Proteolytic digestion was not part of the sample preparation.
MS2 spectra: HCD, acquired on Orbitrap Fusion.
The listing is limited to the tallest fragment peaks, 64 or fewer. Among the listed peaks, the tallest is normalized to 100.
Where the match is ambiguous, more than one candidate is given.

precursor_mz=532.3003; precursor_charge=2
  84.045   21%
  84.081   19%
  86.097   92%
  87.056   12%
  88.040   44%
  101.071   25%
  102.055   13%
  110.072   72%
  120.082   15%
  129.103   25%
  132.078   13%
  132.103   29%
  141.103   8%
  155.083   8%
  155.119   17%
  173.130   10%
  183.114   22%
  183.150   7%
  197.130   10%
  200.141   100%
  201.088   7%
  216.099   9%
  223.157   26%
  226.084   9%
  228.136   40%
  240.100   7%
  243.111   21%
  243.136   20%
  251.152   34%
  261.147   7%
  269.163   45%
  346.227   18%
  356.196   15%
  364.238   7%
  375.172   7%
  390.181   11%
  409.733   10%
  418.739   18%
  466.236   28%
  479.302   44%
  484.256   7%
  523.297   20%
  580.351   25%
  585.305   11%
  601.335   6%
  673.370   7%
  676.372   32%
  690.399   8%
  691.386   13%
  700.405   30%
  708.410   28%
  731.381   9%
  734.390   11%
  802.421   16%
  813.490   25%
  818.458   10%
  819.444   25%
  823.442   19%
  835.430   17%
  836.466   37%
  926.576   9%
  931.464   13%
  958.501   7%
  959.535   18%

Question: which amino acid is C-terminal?
Leucine or isoleucine, written L/I.

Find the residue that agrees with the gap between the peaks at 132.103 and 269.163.
The distance between the peaks is 137.060, which fits the residue mass of histidine (H), 137.059.

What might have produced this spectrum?
NLQQTPLHL
Match confidence: secure, 99%

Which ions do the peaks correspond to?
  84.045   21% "Q-NH3 immonium"
  84.081   19% "unassigned"
  86.097   92% "L/I immonium"
  87.056   12% "a1"
  88.040   44% "unassigned"
  101.071   25% "Q immonium"
  102.055   13% "unassigned"
  110.072   72% "H immonium"
  120.082   15% "unassigned"
  129.103   25% "unassigned"
  132.078   13% "unassigned"
  132.103   29% "y1"
  141.103   8% "unassigned"
  155.083   8% "unassigned"
  155.119   17% "unassigned"
  173.130   10% "unassigned"
  183.114   22% "unassigned"
  183.150   7% "unassigned"
  197.130   10% "unassigned"
  200.141   100% "a2"
  201.088   7% "unassigned"
  216.099   9% "unassigned"
  223.157   26% "unassigned"
  226.084   9% "unassigned"
  228.136   40% "b2"
  240.100   7% "unassigned"
  243.111   21% "unassigned"
  243.136   20% "unassigned"
  251.152   34% "y2-H2O"
  261.147   7% "unassigned"
  269.163   45% "y2"
  346.227   18% "unassigned"
  356.196   15% "b3"
  364.238   7% "y3-H2O"
  375.172   7% "unassigned"
  390.181   11% "unassigned"
  409.733   10% "y7-H2O++"
  418.739   18% "y7++"
  466.236   28% "unassigned"
  479.302   44% "y4"
  484.256   7% "b4"
  523.297   20% "prec-H2O++"
  580.351   25% "y5"
  585.305   11% "b5"
  601.335   6% "unassigned"
  673.370   7% "unassigned"
  676.372   32% "unassigned"
  690.399   8% "y6-H2O"
  691.386   13% "y6-NH3"
  700.405   30% "unassigned"
  708.410   28% "y6"
  731.381   9% "unassigned"
  734.390   11% "unassigned"
  802.421   16% "unassigned"
  813.490   25% "unassigned"
  818.458   10% "y7-H2O"
  819.444   25% "y7-NH3"
  823.442   19% "unassigned"
  835.430   17% "unassigned"
  836.466   37% "y7"
  926.576   9% "unassigned"
  931.464   13% "unassigned"
  958.501   7% "unassigned"
  959.535   18% "unassigned"

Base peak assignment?
That peak, m/z 200.141, is a2: the first 2 residues (NL), charge 1+, minus CO.

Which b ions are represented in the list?
b2, b3, b4 and b5.

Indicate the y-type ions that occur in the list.
y1, y2, y4, y5, y6 and y7.